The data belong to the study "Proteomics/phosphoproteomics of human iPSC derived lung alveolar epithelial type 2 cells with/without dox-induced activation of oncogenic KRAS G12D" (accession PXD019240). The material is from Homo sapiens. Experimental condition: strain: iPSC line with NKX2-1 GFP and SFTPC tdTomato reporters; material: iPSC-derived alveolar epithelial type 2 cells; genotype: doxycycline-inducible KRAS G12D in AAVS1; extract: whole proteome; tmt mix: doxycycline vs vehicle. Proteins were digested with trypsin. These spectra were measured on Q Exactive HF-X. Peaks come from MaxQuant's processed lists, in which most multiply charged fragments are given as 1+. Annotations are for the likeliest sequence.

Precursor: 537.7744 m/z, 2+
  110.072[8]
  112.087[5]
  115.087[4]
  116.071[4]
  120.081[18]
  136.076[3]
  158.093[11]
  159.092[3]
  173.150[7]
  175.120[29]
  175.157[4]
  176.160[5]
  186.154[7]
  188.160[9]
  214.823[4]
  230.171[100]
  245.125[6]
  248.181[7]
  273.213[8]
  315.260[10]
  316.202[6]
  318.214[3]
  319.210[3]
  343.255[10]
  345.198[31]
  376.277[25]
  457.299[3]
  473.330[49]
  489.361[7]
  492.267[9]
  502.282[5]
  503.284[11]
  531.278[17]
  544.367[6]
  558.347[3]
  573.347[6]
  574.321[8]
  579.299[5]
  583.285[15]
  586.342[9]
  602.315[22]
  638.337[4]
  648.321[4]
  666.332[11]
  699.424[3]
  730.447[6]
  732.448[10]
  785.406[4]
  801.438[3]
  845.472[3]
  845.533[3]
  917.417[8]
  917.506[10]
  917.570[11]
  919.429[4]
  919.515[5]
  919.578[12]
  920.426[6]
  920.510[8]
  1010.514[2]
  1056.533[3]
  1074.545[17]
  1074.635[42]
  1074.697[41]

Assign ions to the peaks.
175.120 [y1 +R] | 583.285 [y5] | 492.267 [b2 +(tmt)-FD] | 579.299 [b3 +S] | 666.332 [b4 +S] | 158.093 [y1-NH3] | 245.125 [y2-NH3] | 648.321 [b4-H2O] | 638.337 [a4] | 1074.545 [precursor] | 112.087 [imm(R-NH3)] | 120.081 [imm(F)] | 230.171 [intact tag]

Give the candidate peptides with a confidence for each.
- (tmt)-FDSSFSR (confidence 90%)

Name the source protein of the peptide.
Zinc finger protein 22 (ZNF22, P17026), residues 39 to 45.